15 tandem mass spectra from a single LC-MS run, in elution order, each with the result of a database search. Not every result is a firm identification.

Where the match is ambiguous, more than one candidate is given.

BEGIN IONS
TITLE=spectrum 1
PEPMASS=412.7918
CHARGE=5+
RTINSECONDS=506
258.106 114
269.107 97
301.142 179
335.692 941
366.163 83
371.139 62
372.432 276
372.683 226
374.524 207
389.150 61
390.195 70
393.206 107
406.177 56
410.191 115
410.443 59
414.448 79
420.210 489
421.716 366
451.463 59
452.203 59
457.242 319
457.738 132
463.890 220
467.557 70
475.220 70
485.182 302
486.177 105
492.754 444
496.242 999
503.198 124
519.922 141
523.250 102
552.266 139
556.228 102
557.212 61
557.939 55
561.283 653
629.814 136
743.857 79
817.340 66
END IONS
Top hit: QEMNAPMHHAAGN(deam)GRPQGR
ID confidence: firm, 98%
Other contenders: nothing close
Mods: deamidation on N13
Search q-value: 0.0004
Measured neutral mass: 2058.923 Da
Interpreted peaks: y14(3+) = 496.242; y6(2+) = 335.692; y11(2+) = 561.283; y12(3+) = 420.210; y10(2+) = 492.754; y8(2+) = 421.716; b4-18 = 485.182; y13(3+) = 463.890; y11(3+) = 374.524; y15(3+) = 519.922; y12(2+) = 629.814; b4 = 503.198; b2 = 258.106; y7(2+) = 393.206; b5-18 = 556.228; internal MH = 269.107; internal PMH = 366.163; y14(2+) = 743.857; b3-18 = 371.139; b3 = 389.150; b5-17 = 557.212; y16(3+) = 557.939

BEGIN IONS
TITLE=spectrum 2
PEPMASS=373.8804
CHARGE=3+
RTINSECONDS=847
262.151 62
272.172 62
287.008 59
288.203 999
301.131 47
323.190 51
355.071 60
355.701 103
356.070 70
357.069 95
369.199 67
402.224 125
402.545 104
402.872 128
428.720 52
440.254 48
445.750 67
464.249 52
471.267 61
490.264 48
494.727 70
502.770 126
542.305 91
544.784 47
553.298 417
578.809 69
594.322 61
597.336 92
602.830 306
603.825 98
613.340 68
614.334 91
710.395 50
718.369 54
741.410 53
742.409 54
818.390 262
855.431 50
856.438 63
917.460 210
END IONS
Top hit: AAVPAPAAAQPR
ID confidence: good, 90%
Other contenders: nothing close
Mods: none
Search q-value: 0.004
Measured neutral mass: 1118.619 Da
Interpreted peaks: y7(2+) = 355.701; y5 = 542.305; y6 = 613.340; y2 = 272.172; y4 = 471.267; y7 = 710.395

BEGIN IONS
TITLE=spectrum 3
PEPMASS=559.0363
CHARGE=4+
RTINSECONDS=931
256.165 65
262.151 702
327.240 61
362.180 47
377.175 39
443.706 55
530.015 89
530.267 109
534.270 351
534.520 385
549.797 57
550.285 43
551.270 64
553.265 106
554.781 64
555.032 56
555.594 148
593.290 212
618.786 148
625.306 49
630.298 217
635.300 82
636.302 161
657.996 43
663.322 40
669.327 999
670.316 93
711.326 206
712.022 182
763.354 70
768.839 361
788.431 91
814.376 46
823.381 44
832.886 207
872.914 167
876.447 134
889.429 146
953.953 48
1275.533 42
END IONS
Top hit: unassigned
Measured neutral mass: 2232.116 Da

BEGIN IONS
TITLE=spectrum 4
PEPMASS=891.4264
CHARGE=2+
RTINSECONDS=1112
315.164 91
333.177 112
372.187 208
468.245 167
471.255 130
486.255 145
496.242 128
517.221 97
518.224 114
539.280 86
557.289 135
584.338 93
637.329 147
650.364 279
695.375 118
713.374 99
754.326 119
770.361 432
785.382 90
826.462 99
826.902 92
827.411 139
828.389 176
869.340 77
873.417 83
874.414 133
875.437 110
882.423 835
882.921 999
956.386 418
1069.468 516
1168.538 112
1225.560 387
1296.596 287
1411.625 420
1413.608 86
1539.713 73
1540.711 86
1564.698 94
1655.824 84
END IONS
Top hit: ELKDAGVLSDEEYN(deam)AK
ID confidence: firm, 98%
Other contenders: nothing close
Mods: deamidation on N14
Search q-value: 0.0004
Measured neutral mass: 1780.838 Da
Interpreted peaks: parent-17(2+) = 882.921; parent-18(2+) = 882.423; y9 = 1069.468; y14(2+) = 770.361; y13 = 1411.625; y8 = 956.386; y11 = 1225.560; y12 = 1296.596; internal KDAG = 372.187; b4-18 = 468.245; b4 = 486.255; y15(2+) M+1 = 827.411; b5 = 557.289; y4 = 496.242; y6 = 754.326; b7-18 = 695.375; y3 = 333.177; y10 = 1168.538; b7 = 713.374; b8 = 826.462; b14 = 1564.698; y15(2+) = 826.902; y3-18 = 315.164; b5-18 = 539.280; y14 M+1 = 1540.711; y14 = 1539.713

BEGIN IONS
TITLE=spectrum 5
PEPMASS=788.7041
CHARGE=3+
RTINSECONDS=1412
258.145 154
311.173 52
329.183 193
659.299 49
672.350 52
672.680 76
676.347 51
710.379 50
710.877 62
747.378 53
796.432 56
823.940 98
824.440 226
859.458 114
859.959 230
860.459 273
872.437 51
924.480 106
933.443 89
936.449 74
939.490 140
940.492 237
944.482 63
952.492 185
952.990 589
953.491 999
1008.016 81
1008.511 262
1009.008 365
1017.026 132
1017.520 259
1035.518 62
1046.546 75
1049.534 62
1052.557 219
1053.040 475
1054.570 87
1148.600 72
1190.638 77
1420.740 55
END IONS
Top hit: GRAC(cam)GVTGLSDNELDAAIQQC(cam)K at M+1
ID confidence: tentative, 40%
Other contenders: GRAC(cam)GVTGLSDN(deam)ELDAAIQQC(cam)K (speculative, 20%)
Measured neutral mass: 2363.090 Da (M+1 peak)
Interpreted peaks (top candidate): y8 = 933.443; y9 = 1046.546; y6 = 747.378; y5 = 676.347; b9 = 872.437; b13(2+) = 659.299

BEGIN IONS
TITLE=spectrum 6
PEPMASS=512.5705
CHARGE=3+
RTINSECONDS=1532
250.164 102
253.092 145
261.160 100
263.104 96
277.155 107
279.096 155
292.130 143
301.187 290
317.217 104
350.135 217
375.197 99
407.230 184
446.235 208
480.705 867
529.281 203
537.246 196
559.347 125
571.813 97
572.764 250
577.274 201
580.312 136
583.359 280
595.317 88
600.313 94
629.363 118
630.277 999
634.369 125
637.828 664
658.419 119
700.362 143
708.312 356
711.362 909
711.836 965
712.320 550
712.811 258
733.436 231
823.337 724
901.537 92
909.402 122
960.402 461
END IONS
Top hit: LYDALHDMMAAER
ID confidence: firm, 99%
Other contenders: nothing close
Mods: none
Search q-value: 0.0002
Measured neutral mass: 1534.690 Da
Interpreted peaks: y11(2+) = 630.277; y8(2+) = 480.705; y7 = 823.337; y8 = 960.402; y6 = 708.312; y10(2+) = 572.764; internal YDA = 350.135; y4 = 446.235; y5 = 577.274; y9(2+) = 537.246; b2 = 277.155; y3 = 375.197

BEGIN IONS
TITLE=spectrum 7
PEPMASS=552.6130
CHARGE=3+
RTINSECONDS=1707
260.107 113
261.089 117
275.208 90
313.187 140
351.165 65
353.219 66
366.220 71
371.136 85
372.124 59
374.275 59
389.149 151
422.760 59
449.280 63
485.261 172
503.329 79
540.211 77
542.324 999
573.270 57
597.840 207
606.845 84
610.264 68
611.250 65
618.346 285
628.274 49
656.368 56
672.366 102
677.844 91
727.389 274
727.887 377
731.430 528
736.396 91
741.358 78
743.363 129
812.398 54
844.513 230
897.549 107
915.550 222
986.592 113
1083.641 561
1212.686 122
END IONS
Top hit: AVMMLDHLELGEAAR
ID confidence: tentative, 60%
Other contenders: nothing close
Measured neutral mass: 1654.817 Da
Interpreted peaks: y13(2+) = 743.363; y12(2+) = 677.844; b14(2+) = 741.358

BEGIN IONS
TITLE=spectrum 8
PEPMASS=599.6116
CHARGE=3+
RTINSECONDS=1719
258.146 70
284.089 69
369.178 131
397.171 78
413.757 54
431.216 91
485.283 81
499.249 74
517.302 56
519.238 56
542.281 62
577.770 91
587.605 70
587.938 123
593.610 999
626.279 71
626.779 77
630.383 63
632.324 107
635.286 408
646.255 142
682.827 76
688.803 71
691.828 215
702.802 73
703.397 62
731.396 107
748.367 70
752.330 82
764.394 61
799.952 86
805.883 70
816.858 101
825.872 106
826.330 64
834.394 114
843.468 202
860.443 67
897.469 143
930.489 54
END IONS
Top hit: EGDLIDLASNENIVEK with a calcium ion in place of two protons (+37.947 Da) (unlocalised)
ID confidence: tentative, 40%
Other contenders: nothing close
Measured neutral mass: 1795.813 Da
Interpreted peaks: parent-18(3+) = 593.610; y11(2+) = 635.286; y12(2+) = 691.828; y15(2+) = 834.394; y6 = 731.396; b4-18 = 397.171; y11-18(2+) M+1 = 626.779; y12-18(2+) = 682.827; y13(3+) = 499.249; y11-18(2+) = 626.279; y14(2+) = 805.883; y13(2+) = 748.367; y2-18 = 258.146; b3-18 = 284.089

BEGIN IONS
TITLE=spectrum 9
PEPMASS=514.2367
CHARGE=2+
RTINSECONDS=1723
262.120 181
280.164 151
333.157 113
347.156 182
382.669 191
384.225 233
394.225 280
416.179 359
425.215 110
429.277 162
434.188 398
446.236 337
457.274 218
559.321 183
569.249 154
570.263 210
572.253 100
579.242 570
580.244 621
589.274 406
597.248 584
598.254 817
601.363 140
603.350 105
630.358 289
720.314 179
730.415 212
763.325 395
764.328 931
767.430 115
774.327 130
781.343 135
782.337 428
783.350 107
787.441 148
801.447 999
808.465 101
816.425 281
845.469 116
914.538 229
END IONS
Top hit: FNAQQMAAF
ID confidence: tentative, 55%
Other contenders: nothing close
Measured neutral mass: 1026.459 Da
Interpreted peaks: b5 = 589.274; b2 = 262.120; b6 = 720.314; b7-17 = 774.327; b3 = 333.157; b5-17 = 572.253

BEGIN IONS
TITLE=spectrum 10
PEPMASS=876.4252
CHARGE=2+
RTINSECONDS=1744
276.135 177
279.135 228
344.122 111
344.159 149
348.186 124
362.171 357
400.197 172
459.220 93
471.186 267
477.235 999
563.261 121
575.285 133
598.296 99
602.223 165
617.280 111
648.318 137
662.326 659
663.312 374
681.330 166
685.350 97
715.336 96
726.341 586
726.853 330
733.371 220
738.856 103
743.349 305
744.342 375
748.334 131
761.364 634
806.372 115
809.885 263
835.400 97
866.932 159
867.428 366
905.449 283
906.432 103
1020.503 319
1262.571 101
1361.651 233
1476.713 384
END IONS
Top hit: QFPDMIGYASQGGGKVP
ID confidence: tentative, 45%
Other contenders: nothing close
Measured neutral mass: 1750.836 Da
Interpreted peaks: y15 = 1476.713; parent-18(2+) = 867.428; y11 = 1020.503; b4-17 = 471.186; b16-18(2+) = 809.885; y14-18 = 1361.651; b2 = 276.135; y14-18(2+) = 681.330; b5-17 = 602.223; internal ASQG = 344.159; y15(2+) = 738.856

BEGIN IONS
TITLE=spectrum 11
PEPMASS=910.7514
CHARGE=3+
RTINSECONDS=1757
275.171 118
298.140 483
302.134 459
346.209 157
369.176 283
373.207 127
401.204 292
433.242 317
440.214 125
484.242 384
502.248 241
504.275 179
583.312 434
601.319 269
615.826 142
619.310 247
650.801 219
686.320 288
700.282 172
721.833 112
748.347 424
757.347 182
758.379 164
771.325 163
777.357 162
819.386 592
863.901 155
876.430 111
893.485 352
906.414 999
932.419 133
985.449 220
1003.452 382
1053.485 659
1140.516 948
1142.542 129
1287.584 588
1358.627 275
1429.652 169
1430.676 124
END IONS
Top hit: TAEVTVTDDAPAEAAFSFSAEDASAQK at M+1
ID confidence: firm, 99%
Other contenders: nothing close
Mods: none
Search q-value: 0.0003
Measured neutral mass: 2729.232 Da (M+1 peak)
Interpreted peaks: y9 = 906.414; y11 = 1140.516; y10 = 1053.485; y8 = 819.386; y12 = 1287.584; internal PAE = 298.140; b3 = 302.134; b6-18 = 583.312; y7 = 748.347; b5-18 = 484.242; b10 = 1003.452; y4 = 433.242; b4 = 401.204; internal APAE = 369.176; y13 = 1358.627; b6 = 601.319; y6 = 619.310; b5 = 502.248; b10-18 = 985.449; y5 = 504.275; y14 = 1429.652; y3 = 346.209; y17(2+) = 863.901; b9 = 932.419; a4 = 373.207; internal PAEAA = 440.214; y2 = 275.171

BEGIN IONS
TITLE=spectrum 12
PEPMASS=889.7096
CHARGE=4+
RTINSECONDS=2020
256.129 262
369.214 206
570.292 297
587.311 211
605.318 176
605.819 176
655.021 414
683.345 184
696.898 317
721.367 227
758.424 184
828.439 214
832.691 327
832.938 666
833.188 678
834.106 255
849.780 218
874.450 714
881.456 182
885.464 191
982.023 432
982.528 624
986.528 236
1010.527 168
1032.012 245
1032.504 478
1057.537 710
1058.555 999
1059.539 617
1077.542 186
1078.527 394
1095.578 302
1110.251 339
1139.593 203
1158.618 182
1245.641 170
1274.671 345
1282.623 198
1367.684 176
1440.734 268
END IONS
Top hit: VEPDASPLISPPAAPEPSASDLPQEPLLKPLSDR + a sodium ion in place of a proton (+21.982 Da) (site open)
ID confidence: tentative, 40%
Other contenders: nothing close
Measured neutral mass: 3554.809 Da
Interpreted peaks: y19(2+) = 1057.537; y18(2+) M+1 = 982.528; y18(2+) = 982.023; y18(3+) = 655.021; b13 = 1274.671; y12(2+) = 696.898; y5-17 = 570.292; internal ASP = 256.129; y28(3+) = 986.528; y24(3+) = 849.780; y5 = 587.311; internal ASPL = 369.214; parent-17(4+) = 885.464; y31(3+) = 1077.542; y16-17(2+) = 881.456

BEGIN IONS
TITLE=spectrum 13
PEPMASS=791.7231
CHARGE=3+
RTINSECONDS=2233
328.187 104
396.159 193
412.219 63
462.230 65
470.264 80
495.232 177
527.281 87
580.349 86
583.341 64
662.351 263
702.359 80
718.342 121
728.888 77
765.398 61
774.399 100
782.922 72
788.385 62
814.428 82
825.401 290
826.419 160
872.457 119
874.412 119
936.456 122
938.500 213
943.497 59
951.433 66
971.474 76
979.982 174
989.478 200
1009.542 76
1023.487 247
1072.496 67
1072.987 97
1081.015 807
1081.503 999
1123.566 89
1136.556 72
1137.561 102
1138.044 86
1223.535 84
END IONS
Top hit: VIDSSEDVGVVQNALYSITEGR and a sodium ion in place of a proton (+21.982 Da), position not fixed by the fragments
ID confidence: good, 90%
Other contenders: nothing close
Measured neutral mass: 2372.147 Da
Interpreted peaks: y20(2+) = 1081.015; y7 = 825.401; y6 = 662.351; y19(2+) = 1023.487; y8 = 938.500; y18(2+) = 979.982; y17(2+) = 936.456; b3 = 328.187; y21(2+) = 1137.561; y10 = 1123.566; y18-17(2+) = 971.474; y9 = 1009.542; y20-17(2+) = 1072.496; y4 = 462.230

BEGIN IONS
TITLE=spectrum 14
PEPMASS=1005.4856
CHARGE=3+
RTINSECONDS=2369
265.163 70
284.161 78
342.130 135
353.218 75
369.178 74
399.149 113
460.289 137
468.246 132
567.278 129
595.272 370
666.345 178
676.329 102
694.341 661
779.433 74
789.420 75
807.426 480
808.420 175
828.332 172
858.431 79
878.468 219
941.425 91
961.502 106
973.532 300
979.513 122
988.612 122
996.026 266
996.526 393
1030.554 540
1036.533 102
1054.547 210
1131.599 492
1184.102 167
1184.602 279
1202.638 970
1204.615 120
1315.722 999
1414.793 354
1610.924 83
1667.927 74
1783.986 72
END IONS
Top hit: DGDSDPAAVLLDVGYESPTVQGPGTAGASVAP at M+1
ID confidence: tentative, 50%
Other contenders: nothing close
Measured neutral mass: 3013.435 Da (M+1 peak)
Interpreted peaks: b9 = 828.332; b10 = 941.425

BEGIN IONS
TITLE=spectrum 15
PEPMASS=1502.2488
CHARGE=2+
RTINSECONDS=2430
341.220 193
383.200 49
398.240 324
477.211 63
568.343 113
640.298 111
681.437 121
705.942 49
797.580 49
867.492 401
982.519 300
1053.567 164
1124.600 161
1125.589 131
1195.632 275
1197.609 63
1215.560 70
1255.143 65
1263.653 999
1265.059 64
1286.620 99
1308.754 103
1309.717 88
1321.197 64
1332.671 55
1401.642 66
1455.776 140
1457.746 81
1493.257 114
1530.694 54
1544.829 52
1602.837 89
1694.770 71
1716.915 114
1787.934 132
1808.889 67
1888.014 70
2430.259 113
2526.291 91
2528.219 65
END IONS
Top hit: AAGYNPPTTQDVANFFIAAAN(deam)GELGIGPPK at M+1
ID confidence: good, 90%
Other contenders: nothing close
Mods: deamidation on N21
Measured neutral mass: 3002.483 Da (M+1 peak)
Interpreted peaks: y25(2+) = 1263.653; y9 = 867.492; y4 = 398.240; y10 = 982.519; y13 = 1195.632; y3 = 341.220; y11 = 1053.567; y12 = 1124.600; y15 = 1455.776; y18 = 1787.934; y7 = 681.437; y17 = 1716.915; parent-17(2+) = 1493.257; y6 = 568.343; internal PPTTQD = 640.298; b13 = 1286.620; y25 = 2526.291; y16 = 1602.837; b16 = 1694.770; b12 = 1215.560; y25-17(2+) = 1255.143; b5 = 477.211; b15-17 = 1530.694

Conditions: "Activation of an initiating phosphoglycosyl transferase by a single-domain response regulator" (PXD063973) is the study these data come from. The sample was sourced from Myxococcus xanthus DK 1622. Proteolysis was carried out with trypsin. How were the spectra acquired? On Orbitrap Exploris 480, using HCD.